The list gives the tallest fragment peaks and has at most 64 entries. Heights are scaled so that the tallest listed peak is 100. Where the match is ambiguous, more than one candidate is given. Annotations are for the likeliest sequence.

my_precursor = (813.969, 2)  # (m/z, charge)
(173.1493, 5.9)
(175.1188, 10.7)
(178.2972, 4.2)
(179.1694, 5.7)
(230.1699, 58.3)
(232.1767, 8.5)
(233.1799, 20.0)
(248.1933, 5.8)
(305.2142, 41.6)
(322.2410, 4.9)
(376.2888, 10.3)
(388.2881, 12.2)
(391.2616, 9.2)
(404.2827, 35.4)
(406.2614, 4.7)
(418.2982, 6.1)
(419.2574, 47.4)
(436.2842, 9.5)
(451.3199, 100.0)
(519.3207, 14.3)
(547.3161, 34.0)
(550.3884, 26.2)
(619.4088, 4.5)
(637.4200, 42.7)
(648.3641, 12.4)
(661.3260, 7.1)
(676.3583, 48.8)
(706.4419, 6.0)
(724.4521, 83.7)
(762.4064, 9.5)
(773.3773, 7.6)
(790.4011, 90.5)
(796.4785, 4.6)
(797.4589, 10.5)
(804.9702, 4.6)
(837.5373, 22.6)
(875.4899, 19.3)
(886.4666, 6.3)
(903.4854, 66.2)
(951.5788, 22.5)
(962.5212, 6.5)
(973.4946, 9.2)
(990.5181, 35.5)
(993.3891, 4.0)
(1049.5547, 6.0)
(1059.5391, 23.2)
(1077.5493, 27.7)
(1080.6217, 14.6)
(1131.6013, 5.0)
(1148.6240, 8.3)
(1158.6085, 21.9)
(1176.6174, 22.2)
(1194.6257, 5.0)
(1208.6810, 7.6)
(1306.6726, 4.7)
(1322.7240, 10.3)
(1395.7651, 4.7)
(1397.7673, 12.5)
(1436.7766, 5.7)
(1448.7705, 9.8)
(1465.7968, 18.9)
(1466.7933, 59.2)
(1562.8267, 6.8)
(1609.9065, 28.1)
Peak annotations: {"305.2142": "whole tag", "391.2616": "a1", "419.2574": "b1", "451.3199": "y1", "519.3207": "a2", "547.3161": "b2", "550.3884": "y2", "619.4088": "y3-H2O", "637.4200": "y3", "648.3641": "a3", "676.3583": "b3", "706.4419": "y4-H2O", "724.4521": "y4", "762.4064": "a4", "773.3773": "b4-NH3", "790.4011": "b4", "804.9702": "precursor-H2O^2+", "837.5373": "y5", "875.4899": "a5", "886.4666": "b5-NH3", "903.4854": "b5", "951.5788": "y6", "962.5212": "a6", "973.4946": "b6-NH3", "990.5181": "b6", "1049.5547": "a7", "1059.5391": "b7-H2O", "1077.5493": "b7", "1080.6217": "y7", "1148.6240": "a8", "1158.6085": "b8-H2O", "1176.6174": "b8", "1208.6810": "y8"}
Likeliest peptide: [+304.2071]-NQENISSVK[+304.2071]
Confidence in the match: near certain, 99%
Also possible: n/a
Theoretical neutral mass: 1625.9234 Da
Explained intensity: 69%
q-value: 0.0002
Protein match: Nebulette (Nebl, B7ZCI2)
Location: 741-749
Observed mass: 1625.923 Da
Residues whose order the peaks leave open: none

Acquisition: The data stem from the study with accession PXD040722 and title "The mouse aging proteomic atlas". The origin of the sample is Mus musculus. Sample conditions: strain: C57BL/6J; genotype: wild type; mixed in run: ages 6, 15, 24 and 30 months. The protease used was trypsin. Spectra from Orbitrap Fusion Lumos.